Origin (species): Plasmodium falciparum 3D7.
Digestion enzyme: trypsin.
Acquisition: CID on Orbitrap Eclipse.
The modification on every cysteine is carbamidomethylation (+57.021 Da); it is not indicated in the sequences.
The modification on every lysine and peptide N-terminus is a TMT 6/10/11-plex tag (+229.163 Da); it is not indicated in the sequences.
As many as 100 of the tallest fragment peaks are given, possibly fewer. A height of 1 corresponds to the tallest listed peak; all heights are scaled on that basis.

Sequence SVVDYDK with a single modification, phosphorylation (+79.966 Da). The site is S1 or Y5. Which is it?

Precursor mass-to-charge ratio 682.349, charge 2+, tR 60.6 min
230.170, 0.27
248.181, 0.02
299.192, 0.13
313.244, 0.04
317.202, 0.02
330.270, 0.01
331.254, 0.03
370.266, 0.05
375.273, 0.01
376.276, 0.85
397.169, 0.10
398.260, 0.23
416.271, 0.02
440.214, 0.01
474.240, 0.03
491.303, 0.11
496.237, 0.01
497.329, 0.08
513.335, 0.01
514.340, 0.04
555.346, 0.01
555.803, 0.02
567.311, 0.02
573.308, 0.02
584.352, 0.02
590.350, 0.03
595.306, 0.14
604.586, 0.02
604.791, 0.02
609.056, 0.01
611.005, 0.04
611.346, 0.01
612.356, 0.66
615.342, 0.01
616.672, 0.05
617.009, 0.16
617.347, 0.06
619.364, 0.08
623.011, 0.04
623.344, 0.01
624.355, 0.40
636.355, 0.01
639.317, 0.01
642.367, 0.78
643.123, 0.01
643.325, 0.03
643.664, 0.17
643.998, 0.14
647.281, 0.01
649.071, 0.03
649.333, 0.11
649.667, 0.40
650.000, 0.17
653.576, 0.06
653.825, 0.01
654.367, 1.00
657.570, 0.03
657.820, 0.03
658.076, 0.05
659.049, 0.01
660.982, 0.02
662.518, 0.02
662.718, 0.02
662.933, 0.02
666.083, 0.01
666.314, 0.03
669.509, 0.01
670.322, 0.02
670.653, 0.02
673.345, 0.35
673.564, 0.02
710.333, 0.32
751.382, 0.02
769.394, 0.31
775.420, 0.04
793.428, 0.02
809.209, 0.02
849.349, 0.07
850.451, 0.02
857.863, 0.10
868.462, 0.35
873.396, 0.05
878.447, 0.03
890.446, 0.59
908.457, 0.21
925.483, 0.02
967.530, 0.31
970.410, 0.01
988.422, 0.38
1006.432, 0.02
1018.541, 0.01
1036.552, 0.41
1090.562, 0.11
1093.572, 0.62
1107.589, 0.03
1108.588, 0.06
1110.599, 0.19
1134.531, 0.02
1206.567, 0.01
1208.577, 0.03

Agreement with y3 at 654.367, b4 at 710.333 and y5 at 868.462 is found for S1 but not for Y5. S(+79.97)VVDYDK, modified at S1.

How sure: 99%
Interpreted peaks: 230.170 [whole tag] | 376.276 [y1] | 397.169 [b1] | 398.260 [b2-H3PO4] | 491.303 [y2] | 496.237 [b2] | 497.329 [b3-H3PO4] | 567.311 [a3] | 595.306 [b3] | 612.356 [b4-H3PO4] | 636.355 [y3-H2O] | 654.367 [y3] | 673.345 [precursor-H2O^2] | 710.333 [b4] | 751.382 [y4-H2O] | 769.394 [y4] | 775.420 [b5-H3PO4] | 850.451 [y5-H2O] | 868.462 [y5] | 873.396 [b5] | 890.446 [b6-H3PO4] | 967.530 [y6] | 970.410 [b6-H2O] | 988.422 [b6]